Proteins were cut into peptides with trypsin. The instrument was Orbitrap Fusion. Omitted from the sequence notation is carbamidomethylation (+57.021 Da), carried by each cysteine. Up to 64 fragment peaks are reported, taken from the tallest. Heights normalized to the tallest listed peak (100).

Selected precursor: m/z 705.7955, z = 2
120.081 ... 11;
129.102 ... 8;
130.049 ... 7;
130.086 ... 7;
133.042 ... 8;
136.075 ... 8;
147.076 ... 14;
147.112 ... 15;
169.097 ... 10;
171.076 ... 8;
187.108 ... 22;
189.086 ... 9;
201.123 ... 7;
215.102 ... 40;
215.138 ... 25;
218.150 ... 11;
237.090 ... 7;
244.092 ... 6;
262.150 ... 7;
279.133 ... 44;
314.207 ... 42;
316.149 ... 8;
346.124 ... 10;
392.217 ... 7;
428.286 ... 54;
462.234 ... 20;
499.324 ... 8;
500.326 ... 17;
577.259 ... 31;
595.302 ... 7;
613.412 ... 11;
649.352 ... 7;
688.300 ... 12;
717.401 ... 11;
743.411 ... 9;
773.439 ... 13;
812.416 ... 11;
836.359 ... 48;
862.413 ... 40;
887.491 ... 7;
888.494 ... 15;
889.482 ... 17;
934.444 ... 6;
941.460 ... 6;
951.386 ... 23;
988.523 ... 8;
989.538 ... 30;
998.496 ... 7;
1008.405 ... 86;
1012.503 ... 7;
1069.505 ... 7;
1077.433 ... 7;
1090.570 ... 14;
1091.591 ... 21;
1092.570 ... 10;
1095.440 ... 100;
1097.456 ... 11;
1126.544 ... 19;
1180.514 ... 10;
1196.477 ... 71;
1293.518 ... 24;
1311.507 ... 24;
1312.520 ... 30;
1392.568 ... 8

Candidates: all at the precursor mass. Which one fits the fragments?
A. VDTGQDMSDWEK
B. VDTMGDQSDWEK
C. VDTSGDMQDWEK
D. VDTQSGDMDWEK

VDTSGDMQDWEK, labeled C.

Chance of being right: 0.99
Marked peaks: {"147.112": "y1", "462.234": "y3", "577.259": "y4", "836.359": "y6", "951.386": "y7", "1008.405": "y8", "1095.440": "y9", "1196.477": "y10", "1311.507": "y11", "215.102": "b2", "316.149": "b3", "129.102": "y1-H2O", "130.086": "y1-NH3", "1077.433": "y9-H2O", "187.108": "a2", "171.076": "internal TS-H2O", "189.086": "internal TS", "244.092": "internal QD", "1312.520": "y11 13C"}